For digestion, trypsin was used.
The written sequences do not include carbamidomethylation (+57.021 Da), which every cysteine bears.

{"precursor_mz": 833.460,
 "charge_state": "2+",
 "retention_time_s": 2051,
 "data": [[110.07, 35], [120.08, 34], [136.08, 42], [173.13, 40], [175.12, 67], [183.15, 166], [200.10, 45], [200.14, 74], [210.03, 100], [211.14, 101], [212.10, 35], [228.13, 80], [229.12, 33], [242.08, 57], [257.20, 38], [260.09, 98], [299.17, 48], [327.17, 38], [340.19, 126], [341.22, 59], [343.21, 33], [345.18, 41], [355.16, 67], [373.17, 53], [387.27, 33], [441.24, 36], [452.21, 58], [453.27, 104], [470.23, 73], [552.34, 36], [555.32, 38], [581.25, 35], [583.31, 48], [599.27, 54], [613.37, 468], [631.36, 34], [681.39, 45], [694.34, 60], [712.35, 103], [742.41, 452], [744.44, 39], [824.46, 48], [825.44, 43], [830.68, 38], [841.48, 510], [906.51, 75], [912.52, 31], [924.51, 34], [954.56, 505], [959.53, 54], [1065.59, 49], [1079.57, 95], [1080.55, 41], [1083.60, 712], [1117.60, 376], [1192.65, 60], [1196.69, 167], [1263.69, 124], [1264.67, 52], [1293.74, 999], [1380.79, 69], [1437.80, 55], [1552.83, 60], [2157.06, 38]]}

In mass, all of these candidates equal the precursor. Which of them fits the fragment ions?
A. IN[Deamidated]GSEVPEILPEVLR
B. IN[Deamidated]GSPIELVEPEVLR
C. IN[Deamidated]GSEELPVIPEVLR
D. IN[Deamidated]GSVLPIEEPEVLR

The answer is B, IN[Deamidated]GSPIELVEPEVLR.

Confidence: 99%
Peak annotations: y1 175.12, int. PI-28 183.15, int. PI 211.14, b2 229.12, int. N[Deamidated]GS-18 242.08, int. N[Deamidated]GS 260.09, int. PIE 340.19, a4 345.18, b4-18 355.16, b4 373.17, y3 387.27, b5-18 452.21, int. PIEL 453.27, b5 470.23, int. PIELV 552.34, a6 555.32, b6 583.31, y5 613.37, int. PIELVE 681.39, b7-18 694.34, b7 712.35, y6 742.41, b8 825.44, y7 841.48, b9 924.51, y8 954.56, y9-18 1065.59, y9 1083.60, y10 1196.69, y11 1293.74, y12 1380.79, y13 1437.80, y14 1552.83